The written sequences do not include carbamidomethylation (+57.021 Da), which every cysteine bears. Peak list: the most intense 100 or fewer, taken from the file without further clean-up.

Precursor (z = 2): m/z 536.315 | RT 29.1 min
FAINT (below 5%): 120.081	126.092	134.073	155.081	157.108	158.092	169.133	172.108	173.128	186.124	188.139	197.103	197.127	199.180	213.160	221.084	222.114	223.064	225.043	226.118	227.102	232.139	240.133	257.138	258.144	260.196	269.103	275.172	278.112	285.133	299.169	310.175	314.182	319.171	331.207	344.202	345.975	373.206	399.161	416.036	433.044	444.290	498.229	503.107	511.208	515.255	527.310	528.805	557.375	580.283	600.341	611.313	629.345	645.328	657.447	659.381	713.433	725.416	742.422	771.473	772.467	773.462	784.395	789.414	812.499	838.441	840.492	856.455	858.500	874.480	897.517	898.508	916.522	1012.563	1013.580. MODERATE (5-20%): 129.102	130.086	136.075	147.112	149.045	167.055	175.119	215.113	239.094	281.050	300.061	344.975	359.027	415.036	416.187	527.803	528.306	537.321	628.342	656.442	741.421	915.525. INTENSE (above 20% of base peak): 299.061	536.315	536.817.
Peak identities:
y1-H2O	157.108
y1-NH3	158.092
y1	175.119
b2-NH3	197.103
y2-NH3	215.113
y2	232.139
y3-NH3	314.182
y3	331.207
b4-NH3	399.161
b4	416.187
y4	444.290
b5-NH3	498.229
b5	515.255
parent-H2O²⁺	527.310
parent-NH3²⁺	527.803
parent-NH3²⁺ M+1	528.306
parent-NH3²⁺ M+2	528.805
parent²⁺	536.315
parent²⁺ M+1	536.817
parent²⁺ M+2	537.321
y5	557.375
a6	600.341
b6-NH3	611.313
b6	628.342
b6 M+1	629.345
y6	656.442
y6 M+1	657.447
b7	741.421
b7 M+1	742.422
y7	771.473
a8	812.499
b8	840.492
y8	858.500
b9	897.517
y9	915.525
y9 M+1	916.522
Hits:
1. RGSDVIIVGR (confidence 99%)
Elemental formula: C45H82N16O14; Calculated monoisotopic mass: 1070.6196 Da; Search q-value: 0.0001; Protein match: Uridine 5'-monophosphate synthase (Umps, P13439); Residues: 442-451; Taxon: Mus musculus; Order not shown by the fragments: none

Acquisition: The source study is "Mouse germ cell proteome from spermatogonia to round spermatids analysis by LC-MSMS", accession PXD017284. Derived from Mus musculus. Sample conditions: material: male germ cells; fraction: fraction 3. The proteins underwent trypsin digestion. How were the spectra acquired? On Q Exactive HF, using HCD.